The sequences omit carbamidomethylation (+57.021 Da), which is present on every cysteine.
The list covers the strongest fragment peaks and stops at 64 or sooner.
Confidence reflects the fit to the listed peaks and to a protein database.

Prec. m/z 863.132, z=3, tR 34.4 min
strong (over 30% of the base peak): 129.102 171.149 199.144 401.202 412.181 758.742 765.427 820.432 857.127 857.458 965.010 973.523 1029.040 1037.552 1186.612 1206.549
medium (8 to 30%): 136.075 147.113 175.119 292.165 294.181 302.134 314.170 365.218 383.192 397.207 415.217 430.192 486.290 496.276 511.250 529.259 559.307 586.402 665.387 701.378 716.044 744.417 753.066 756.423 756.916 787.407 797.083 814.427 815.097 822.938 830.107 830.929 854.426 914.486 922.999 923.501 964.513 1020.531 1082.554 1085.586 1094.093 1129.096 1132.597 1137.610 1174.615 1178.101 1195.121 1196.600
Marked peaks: 129.10: y1-H2O; 147.11: y1; 171.15: a2; 199.14: b2; 302.13: internal VDS; 314.17: b3; 383.19: b4-H2O; 401.20: b4; 415.22: internal VDSL; 496.28: b5-H2O; 586.40: y5; 665.39: y11²⁺; 756.42: y13-H2O²⁺; 756.92: y13-NH3²⁺; 758.74: y20³⁺; 765.43: y13²⁺; 797.08: y21³⁺; 814.43: y14-NH3²⁺; 822.94: y14²⁺; 830.11: y22³⁺; 857.13: p-H2O³⁺; 857.46: p-NH3³⁺; 914.49: y16-NH3²⁺; 923.00: y16²⁺; 923.50: y16²⁺+i; 964.51: y17-H2O²⁺; 965.01: y17-NH3²⁺; 973.52: y17²⁺; 1029.04: y18-NH3²⁺; 1037.55: y18²⁺; 1085.59: y19-NH3²⁺; 1094.09: y19²⁺; 1129.10: y20-NH3²⁺; 1137.61: y20²⁺; 1186.61: y21-NH3²⁺; 1195.12: y21²⁺
Peptide matches:
  VVDSLQTSLDAETRSRNEALRVK: 0.99
Chemical formula: C107H187N35O39 | Monoisotopic mass: 2586.3725 Da | Backbone bonds with an ion: 12 of 22 | From protein: Myosin-7 (MYH7, P12883) | Precursor neutral mass: 2586.374 Da

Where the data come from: Sample origin: Homo sapiens. Sample details: clinical group: histologically normal; time: fetal; material: heart; extract: basic reversed-phase peptide fractionation; method: basic reversed-phase fractionation, LTQ Orbitrap Elite; fraction: 07. Digestion enzyme: trypsin. Fragmentation was done with HCD.